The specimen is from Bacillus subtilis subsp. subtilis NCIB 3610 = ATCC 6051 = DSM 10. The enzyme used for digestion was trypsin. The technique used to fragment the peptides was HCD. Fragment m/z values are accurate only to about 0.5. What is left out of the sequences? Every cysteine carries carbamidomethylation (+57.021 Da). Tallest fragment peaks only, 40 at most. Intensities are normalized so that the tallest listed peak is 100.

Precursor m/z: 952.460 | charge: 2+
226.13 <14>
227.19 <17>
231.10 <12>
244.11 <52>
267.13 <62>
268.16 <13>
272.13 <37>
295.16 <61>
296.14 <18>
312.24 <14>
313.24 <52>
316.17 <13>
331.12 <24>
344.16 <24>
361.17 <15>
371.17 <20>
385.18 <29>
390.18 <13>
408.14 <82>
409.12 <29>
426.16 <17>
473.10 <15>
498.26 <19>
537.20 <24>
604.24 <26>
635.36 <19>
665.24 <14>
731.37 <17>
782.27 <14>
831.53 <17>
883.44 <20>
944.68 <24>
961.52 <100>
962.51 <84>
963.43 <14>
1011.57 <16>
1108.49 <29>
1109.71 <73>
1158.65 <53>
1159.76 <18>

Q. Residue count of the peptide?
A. Number of residues: 15.

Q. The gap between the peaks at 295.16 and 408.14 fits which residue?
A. That is a gap of 112.98, so it matches leucine or isoleucine (L/I) (residue mass 113.08).

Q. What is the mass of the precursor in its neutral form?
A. The value is 1902.905 Da, the product of (m/z − 1.00728) and 2.

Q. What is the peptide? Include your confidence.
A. {"M(ox)FIEQMFPFINESVR": "near certain, 99%"}

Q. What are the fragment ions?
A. y3 = 361.17 | y5 = 604.24 | y8 = 961.52 | y9 = 1108.49 | b2 = 295.16 | b3 = 408.14 | b4 = 537.20 | b5 = 665.24 | y3-NH3 = 344.16 | y4-NH3 = 473.10 | b3-H2O = 390.18 | a2 = 267.13 | b3 isotope = 409.12

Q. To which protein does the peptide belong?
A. Antilisterial bacteriocin subtilosin biosynthesis protein AlbA (albA, P71011), residues 1 to 15.

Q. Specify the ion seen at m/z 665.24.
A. That peak, m/z 665.24, is b5: the first 5 residues (MFIEQ), charge 1+.